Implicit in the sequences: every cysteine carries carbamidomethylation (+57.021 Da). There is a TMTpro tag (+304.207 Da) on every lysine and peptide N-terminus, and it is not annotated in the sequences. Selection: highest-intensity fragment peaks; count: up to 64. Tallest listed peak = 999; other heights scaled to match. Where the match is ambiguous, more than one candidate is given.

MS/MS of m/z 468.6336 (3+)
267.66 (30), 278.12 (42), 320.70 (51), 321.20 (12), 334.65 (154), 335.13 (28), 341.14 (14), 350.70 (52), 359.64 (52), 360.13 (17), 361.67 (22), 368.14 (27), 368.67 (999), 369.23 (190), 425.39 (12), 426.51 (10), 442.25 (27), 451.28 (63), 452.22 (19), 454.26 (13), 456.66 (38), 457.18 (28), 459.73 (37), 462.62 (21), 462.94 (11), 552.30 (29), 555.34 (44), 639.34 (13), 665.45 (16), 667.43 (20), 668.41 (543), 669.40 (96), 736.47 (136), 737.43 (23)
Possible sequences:
#1 HLIPSTK (confident, 99%)
Mods: only the fixed ones; Intensity explained: 75%; Bonds covered: 5 of 6; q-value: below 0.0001; Order taken from the database: P4-S5
Peak identities:
267.66 30 unassigned
278.12 42 b2^2
320.70 51 unassigned
321.20 12 unassigned
334.65 154 b3^2
335.13 28 unassigned
341.14 14 unassigned
350.70 52 unassigned
359.64 52 unassigned
360.13 17 unassigned
361.67 22 unassigned
368.14 27 unassigned
368.67 999 y4^2
369.23 190 unassigned
425.39 12 unassigned
426.51 10 unassigned
442.25 27 b1
451.28 63 y1
452.22 19 y1 M+1
454.26 13 unassigned
456.66 38 unassigned
457.18 28 unassigned
459.73 37 unassigned
462.62 21 unassigned
462.94 11 unassigned
552.30 29 y2
555.34 44 b2
639.34 13 unassigned
665.45 16 unassigned
667.43 20 unassigned
668.41 543 b3
669.40 96 b3 M+1
736.47 136 y4
737.43 23 y4 M+1

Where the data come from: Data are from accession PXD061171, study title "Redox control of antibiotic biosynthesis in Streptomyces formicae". The sample originates from Streptomyces formicae. The sample: material: whole-cell biomass; medium: SFM agar; time: 5 days growth. The digestion used trypsin. Instrument: Orbitrap Eclipse (fragmentation by CID). Expect fragment mass errors of up to 0.5 m/z.